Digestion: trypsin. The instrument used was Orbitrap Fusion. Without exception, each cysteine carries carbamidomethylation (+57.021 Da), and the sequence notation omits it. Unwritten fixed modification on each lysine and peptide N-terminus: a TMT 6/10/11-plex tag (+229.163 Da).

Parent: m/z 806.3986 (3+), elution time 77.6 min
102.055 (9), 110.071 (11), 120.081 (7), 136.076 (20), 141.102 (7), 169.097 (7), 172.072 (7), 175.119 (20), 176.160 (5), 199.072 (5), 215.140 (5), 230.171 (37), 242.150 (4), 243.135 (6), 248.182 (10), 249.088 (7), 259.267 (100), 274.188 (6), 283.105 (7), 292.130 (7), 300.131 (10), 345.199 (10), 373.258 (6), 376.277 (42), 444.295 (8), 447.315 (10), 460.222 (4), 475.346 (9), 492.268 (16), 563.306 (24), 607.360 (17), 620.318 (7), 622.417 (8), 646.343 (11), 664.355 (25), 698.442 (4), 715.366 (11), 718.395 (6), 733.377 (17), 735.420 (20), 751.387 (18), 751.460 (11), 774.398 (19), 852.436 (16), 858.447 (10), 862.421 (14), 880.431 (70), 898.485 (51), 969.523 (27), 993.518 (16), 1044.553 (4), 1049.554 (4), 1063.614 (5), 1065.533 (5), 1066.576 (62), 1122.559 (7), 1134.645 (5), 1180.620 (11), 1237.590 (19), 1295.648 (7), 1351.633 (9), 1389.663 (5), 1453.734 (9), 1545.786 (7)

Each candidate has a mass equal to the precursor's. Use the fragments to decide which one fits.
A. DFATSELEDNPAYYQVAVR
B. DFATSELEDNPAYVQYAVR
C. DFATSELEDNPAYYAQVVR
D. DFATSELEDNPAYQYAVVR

D fits best. The b and y ions that match come to 19 for A, 18 for B, 19 for C and 21 for D.

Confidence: near certain, 99%
Fragment assignments:
* 102.055 = imm(E)
* 120.081 = imm(F)
* 136.076 = imm(Y)
* 141.102 = internal PA-CO
* 169.097 = internal PA
* 175.119 = y1
* 215.140 = internal EL-CO
* 230.171 = tag ion
* 243.135 = internal EL
* 274.188 = y2
* 292.130 = internal YQ
* 345.199 = b1
* 373.258 = y3
* 444.295 = y4
* 460.222 = internal PAYQ
* 492.268 = b2
* 563.306 = b3
* 607.360 = y5
* 646.343 = b4-H2O
* 664.355 = b4
* 718.395 = y6-NH3
* 733.377 = b5-H2O
* 735.420 = y6
* 751.387 = b5
* 852.436 = a6
* 862.421 = b6-H2O
* 880.431 = b6
* 898.485 = y7
* 969.523 = y8
* 993.518 = b7
* 1049.554 = y9-NH3
* 1066.576 = y9
* 1122.559 = b8
* 1180.620 = y10
* 1237.590 = b9
* 1295.648 = y11
* 1351.633 = b10